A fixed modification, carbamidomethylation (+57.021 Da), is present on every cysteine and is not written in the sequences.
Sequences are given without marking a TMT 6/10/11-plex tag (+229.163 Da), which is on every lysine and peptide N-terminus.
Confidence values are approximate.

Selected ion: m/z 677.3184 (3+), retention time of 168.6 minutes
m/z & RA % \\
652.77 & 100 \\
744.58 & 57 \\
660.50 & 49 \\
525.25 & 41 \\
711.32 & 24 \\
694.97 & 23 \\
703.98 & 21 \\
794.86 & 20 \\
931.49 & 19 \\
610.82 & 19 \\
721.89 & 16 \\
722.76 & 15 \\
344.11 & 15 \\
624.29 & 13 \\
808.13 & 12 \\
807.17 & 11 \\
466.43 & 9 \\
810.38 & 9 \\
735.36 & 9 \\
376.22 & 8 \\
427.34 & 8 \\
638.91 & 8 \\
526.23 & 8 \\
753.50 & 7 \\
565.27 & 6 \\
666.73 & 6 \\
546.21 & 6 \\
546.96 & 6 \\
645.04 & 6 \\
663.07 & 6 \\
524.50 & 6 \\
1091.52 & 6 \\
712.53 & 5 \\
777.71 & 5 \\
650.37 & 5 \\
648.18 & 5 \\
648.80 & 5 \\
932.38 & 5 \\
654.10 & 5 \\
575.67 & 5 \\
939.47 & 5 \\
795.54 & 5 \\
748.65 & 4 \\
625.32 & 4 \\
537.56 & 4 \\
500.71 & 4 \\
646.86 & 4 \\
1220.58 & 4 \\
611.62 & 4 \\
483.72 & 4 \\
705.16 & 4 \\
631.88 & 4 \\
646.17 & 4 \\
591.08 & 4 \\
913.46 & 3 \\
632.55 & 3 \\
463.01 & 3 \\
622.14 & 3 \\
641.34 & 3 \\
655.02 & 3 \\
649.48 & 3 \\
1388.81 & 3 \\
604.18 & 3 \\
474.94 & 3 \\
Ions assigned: y1 at 376.22, y4 at 711.32, y5 at 810.38, b7²⁺ at 610.82, b8²⁺ at 660.50, b9-H3PO4²⁺ at 646.86
Best match: QRS(ph)QS(ph)EDVATYK, 98%
Modified residues: phosphorylation on S3 and phosphorylation on S5
Molecular formula: C74[13C]8H136N20[15N]2O33P2
Calculated monoisotopic mass: 2028.9324 Da
Explained intensity: 16%
Bond coverage: 3 of 11
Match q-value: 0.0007
Protein's organism: Mus musculus
Measured neutral mass: 2028.933 Da
Order taken from the database: Q1-D7, A9-Y11

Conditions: The sample was sourced from Mus musculus. The study asks how striatal RasGRP1 contributes to L-DOPA-induced dyskinesia in a 6-hydroxydopamine lesioned mouse model of Parkinson disease. Striatum from wild type and RasGRP1 knockout mice treated with L-DOPA was analysed by TMT-labelled phosphoproteomics, with both genotypes multiplexed in each plex. Sample details: material: striatum; treatment: L-DOPA; extract: phosphopeptide enrichment (Fe-NTA). Proteolytic enzyme: trypsin. Instrument: Orbitrap Fusion (fragmentation by CID). Fragment masses are of low resolution, good to about 0.5 m/z.